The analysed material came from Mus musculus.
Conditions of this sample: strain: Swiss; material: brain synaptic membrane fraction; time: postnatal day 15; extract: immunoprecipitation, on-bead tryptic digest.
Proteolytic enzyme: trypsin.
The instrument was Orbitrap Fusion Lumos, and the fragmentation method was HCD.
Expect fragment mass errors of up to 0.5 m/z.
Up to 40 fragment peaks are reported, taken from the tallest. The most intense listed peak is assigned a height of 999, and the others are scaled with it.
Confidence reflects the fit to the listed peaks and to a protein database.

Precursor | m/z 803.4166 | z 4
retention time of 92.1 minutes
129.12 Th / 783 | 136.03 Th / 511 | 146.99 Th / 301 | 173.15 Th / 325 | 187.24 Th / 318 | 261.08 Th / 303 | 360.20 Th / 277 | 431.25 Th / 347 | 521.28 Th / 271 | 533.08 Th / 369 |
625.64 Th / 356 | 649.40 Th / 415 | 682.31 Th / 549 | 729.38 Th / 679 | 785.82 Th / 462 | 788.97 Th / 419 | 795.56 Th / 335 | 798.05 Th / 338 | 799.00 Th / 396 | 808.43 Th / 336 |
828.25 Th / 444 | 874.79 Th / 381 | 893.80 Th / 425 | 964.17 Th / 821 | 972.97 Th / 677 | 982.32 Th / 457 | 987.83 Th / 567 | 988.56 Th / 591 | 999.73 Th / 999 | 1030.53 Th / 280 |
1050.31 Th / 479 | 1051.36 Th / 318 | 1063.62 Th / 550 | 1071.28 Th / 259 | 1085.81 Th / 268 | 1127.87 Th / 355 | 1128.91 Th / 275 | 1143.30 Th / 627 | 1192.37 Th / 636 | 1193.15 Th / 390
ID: KIPDNNPFDATAGYRSLTYEEVLQELVK, probability 90%
PTMs: none | Chemical formula: C144H224N36O47 | Calculated mass: 3209.6245 Da | Mass error: +4.0 ppm | Share of listed intensity explained: 48% | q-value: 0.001 | From protein: Rab11 family-interacting protein 2 (Rab11fip2, G3XA57) | Residues the ladder does not order: K1-N6, P7-F8, G13-S16, L17-E20, L23-V27
Annotation: 999.73 is y17(2+), 964.17 is y16(2+), 129.12 is y1-H2O, 729.38 is y6, 1192.37 is b21(2+), 1143.30 is y20(2+), 682.31 is b6, 136.03 is imm. Y, 1050.31 is y18(2+), 828.25 is y7 or b22(3+), 799.00 is p-H2O(4+), 874.79 is b16(2+), 1127.87 is b20(2+), 146.99 is y1, 521.28 is b9(2+), 1085.81 is y19(2+)